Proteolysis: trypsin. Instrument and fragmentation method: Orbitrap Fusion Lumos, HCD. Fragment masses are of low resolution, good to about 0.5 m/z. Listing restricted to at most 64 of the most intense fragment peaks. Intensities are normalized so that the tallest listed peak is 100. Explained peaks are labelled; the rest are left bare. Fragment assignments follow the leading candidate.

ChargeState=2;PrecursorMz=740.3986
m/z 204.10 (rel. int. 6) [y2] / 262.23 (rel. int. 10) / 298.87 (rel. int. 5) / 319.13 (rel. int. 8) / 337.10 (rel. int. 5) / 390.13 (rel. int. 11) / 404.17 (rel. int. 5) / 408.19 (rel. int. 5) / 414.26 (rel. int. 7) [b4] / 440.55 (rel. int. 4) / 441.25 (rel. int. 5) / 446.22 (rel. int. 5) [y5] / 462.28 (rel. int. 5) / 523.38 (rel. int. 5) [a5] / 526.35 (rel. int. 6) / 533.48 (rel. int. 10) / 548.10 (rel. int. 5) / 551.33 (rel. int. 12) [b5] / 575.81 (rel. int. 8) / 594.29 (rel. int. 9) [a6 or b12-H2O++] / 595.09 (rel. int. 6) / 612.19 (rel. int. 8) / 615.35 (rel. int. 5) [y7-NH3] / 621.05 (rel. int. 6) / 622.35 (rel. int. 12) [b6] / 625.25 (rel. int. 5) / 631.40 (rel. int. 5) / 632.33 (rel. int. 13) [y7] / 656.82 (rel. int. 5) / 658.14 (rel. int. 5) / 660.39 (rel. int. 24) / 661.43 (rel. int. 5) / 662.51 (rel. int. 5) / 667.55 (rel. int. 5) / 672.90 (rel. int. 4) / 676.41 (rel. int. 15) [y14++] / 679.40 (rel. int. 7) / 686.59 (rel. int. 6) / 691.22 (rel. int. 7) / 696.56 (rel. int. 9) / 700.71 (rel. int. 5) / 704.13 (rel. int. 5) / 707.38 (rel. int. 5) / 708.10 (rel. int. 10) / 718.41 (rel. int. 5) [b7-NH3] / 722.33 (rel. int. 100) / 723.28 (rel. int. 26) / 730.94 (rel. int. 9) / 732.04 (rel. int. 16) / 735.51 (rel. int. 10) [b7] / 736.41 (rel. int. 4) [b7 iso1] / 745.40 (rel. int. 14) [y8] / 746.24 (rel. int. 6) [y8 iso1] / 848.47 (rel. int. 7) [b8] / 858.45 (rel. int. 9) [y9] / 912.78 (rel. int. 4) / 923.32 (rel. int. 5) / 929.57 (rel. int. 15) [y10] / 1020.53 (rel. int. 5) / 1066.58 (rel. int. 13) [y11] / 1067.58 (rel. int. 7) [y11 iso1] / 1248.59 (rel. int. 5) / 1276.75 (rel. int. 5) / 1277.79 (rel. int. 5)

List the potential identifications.
KGEVHAILGENGAGK, probability 99%

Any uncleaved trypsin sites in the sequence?
It contains 1, located after K1.

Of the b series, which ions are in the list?
b4, b5, b6, b7 and b8.

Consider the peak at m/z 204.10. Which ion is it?
m/z 204.10 = y2; the last 2 residues (GK), charge 1+.